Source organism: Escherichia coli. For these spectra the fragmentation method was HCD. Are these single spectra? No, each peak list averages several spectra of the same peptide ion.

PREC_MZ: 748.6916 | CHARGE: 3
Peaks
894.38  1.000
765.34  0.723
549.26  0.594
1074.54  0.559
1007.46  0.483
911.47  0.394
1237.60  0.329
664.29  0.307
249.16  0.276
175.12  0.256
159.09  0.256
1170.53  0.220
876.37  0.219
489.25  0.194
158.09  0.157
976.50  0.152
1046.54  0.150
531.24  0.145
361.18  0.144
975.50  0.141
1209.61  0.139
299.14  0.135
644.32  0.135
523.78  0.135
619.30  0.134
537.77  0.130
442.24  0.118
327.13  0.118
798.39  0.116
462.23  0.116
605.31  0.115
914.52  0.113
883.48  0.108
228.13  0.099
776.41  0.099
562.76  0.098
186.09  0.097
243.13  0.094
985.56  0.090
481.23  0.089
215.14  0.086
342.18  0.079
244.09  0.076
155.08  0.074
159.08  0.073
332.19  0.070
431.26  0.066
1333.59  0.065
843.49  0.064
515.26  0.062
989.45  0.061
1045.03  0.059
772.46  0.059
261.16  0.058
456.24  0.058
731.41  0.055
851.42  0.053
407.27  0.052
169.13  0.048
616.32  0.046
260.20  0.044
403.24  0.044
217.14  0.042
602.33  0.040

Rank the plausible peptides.
MENRLPGLYYIETDSTGER
Confidence: firm

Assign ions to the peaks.
m/z 175.12: y1
m/z 361.18: y3
m/z 462.23: y4
m/z 549.26: y5
m/z 664.29: y6
m/z 765.34: y7
m/z 894.38: y8
m/z 1007.46: y9
m/z 1170.53: y10
m/z 1333.59: y11
m/z 531.24: b4
m/z 644.32: b5
m/z 798.39: b7
m/z 911.47: b8
m/z 456.24: b8²⁺
m/z 1074.54: b9
m/z 537.77: b9²⁺
m/z 1237.60: b10
m/z 619.30: b10²⁺
m/z 158.09: y1-NH3
m/z 876.37: y8-H2O
m/z 989.45: y9-H2O
m/z 616.32: a5
m/z 883.48: a8
m/z 1046.54: a9
m/z 1209.61: a10
m/z 155.08: int PG
m/z 159.08: int TG
m/z 215.14: int IE-CO
m/z 243.13: int IE
m/z 244.09: int EN
m/z 299.14: int YY-CO
m/z 327.13: int YY

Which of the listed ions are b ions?
b4, b5, b7, b8, b9 and b10.

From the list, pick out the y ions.
y1, y3, y4, y5, y6, y7, y8, y9, y10 and y11.